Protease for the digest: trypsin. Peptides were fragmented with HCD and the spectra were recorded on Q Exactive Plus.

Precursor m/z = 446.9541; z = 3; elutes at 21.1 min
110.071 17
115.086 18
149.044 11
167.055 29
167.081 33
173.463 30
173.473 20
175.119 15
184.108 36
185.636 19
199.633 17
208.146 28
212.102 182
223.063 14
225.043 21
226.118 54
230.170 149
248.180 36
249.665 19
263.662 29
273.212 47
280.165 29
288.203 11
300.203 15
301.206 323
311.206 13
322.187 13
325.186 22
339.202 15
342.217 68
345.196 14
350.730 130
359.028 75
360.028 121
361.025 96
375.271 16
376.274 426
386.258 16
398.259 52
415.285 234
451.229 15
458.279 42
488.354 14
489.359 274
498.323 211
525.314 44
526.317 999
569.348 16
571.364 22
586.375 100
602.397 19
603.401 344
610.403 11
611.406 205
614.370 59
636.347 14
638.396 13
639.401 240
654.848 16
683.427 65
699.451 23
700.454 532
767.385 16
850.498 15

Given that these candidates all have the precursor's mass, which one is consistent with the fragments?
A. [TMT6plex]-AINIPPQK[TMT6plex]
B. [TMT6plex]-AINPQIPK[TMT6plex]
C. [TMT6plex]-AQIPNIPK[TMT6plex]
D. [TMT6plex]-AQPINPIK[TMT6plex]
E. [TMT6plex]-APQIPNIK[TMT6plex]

Choose E, [TMT6plex]-APQIPNIK[TMT6plex]. Looking at matched b and y ions, we get 2 for A, 2 for B, 5 for C, 8 for D and 10 for E.

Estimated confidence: 99%
Assignments: 184.11 is int PN-CO, 212.10 is int PN, 226.12 is int PQ, 230.17 is whole tag, 273.21 is a1, 301.21 is b1, 325.19 is int IPN, 339.20 is int PQI, 342.22 is y4-NH3 2+, 350.73 is y4 2+, 376.27 is y1, 398.26 is b2, 489.36 is y2, 498.32 is a3, 526.32 is b3, 586.38 is y3-NH3, 603.40 is y3, 611.41 is a4, 639.40 is b4, 683.43 is y4-NH3, 700.45 is y4, 850.50 is b6